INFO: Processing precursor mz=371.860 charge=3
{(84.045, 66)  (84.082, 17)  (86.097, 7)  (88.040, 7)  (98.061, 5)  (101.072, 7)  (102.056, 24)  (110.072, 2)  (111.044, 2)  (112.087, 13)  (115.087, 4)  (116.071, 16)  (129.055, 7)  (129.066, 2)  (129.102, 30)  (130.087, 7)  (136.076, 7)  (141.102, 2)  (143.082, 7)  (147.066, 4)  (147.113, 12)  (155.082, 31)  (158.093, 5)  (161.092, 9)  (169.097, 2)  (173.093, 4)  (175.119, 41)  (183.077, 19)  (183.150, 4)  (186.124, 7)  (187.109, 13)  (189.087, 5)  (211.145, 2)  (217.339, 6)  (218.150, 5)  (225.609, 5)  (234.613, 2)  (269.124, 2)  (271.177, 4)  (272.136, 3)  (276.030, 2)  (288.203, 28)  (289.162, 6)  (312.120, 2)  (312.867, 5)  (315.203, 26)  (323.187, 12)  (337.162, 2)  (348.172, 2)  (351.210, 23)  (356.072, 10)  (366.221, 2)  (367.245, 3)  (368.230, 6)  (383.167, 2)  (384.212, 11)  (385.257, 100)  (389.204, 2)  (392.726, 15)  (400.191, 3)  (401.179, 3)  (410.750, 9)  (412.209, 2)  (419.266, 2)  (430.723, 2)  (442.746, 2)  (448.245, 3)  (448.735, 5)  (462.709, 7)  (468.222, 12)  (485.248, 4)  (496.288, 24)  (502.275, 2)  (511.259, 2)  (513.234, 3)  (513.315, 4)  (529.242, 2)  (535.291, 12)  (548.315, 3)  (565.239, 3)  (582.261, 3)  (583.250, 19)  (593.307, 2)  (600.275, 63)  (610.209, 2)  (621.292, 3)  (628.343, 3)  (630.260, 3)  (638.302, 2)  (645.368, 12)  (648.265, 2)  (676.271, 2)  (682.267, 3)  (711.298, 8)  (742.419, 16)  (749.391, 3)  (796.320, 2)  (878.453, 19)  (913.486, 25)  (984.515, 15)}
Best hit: EAERDQPLR (firm, 99%)
Modifications: none | Elemental formula: C45H76N16O17 | Backbone bonds with an ion: 8 of 8 | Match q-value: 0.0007 | Species: Homo sapiens | Precursor neutral mass: 1112.558 Da
Peak assignments: {"84.045": "imm(E-18)", "86.097": "imm(L/I)", "88.040": "imm(D)", "101.072": "imm(Q)", "102.056": "a1", "112.087": "imm(R-17)", "158.093": "y1-17", "173.093": "a2", "175.119": "y1", "183.077": "b2-18", "234.613": "b4-18^2+", "271.177": "y2-17", "288.203": "y2", "312.120": "b3-18", "367.245": "y3-18", "368.230": "y3-17", "383.167": "ERD-18 internal", "384.212": "y6-17^2+", "385.257": "y3", "392.726": "y6^2+", "400.191": "RDQ internal", "401.179": "ERD internal", "448.245": "y7-18^2+", "448.735": "y7-17^2+", "468.222": "b4-18", "496.288": "y4-17", "513.315": "y4", "583.250": "b5-18", "628.343": "y5", "913.486": "y7", "984.515": "y8"}

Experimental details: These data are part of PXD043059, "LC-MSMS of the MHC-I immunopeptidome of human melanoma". Derived from Homo sapiens. Proteolytic digestion was not part of the sample preparation. Recorded on orbitrap.